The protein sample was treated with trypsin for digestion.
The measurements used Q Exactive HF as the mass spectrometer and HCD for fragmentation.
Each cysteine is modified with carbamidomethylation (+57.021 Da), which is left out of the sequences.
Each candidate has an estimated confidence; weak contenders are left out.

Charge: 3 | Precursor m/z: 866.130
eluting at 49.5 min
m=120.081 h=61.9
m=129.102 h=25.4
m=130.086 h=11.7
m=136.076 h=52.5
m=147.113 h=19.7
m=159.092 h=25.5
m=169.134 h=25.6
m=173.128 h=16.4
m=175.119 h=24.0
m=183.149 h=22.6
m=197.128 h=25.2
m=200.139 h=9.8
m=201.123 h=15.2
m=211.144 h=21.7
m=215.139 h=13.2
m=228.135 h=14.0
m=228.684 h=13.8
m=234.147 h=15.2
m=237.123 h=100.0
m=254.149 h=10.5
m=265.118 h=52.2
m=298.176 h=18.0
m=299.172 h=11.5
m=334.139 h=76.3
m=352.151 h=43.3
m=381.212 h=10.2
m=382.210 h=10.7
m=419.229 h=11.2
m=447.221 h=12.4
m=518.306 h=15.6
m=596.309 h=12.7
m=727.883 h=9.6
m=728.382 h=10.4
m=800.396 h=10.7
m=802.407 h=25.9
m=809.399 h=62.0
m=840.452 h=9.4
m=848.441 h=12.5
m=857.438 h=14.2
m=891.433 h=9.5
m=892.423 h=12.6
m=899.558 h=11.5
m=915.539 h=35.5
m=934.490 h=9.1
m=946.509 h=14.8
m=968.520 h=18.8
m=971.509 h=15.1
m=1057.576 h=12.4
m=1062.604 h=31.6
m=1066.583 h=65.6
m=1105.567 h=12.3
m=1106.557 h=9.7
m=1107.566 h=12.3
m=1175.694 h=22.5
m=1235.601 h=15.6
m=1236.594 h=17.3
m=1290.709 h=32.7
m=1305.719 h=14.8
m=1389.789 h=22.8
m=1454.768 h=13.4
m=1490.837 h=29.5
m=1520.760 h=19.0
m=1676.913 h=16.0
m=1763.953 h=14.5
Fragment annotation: 175.12 y1 | 518.31 y4 | 915.54 y8 | 1062.60 y9 | 1175.69 y10 | 1290.71 y11 | 1389.79 y12 | 1490.84 y13 | 1676.91 y14 | 1763.95 y15 | 968.52 y17^2 | 1066.58 y19^2 | 265.12 b2 | 352.15 b3 | 1106.56 b10 | 1057.58 y19-18^2 | 334.14 b3-18 | 447.22 b4-18 | 237.12 a2 | 169.13 internal-PV-28 | 173.13 internal-SL-28 | 183.15 internal-LP-28 | 197.13 internal-PV | 200.14 internal-NL-28 | 201.12 internal-SL | 211.14 internal-LP | 228.14 internal-NL | 298.18 internal-SLP | 120.08 imm. F | 136.08 imm. Y | 159.09 imm. W | 1107.57 b10 M+1
Peptide: TYSLPVTASWTVDLFGNLLSQKR, high
Modifications: none; Explained intensity: 66%; Bond coverage: 14 of 22; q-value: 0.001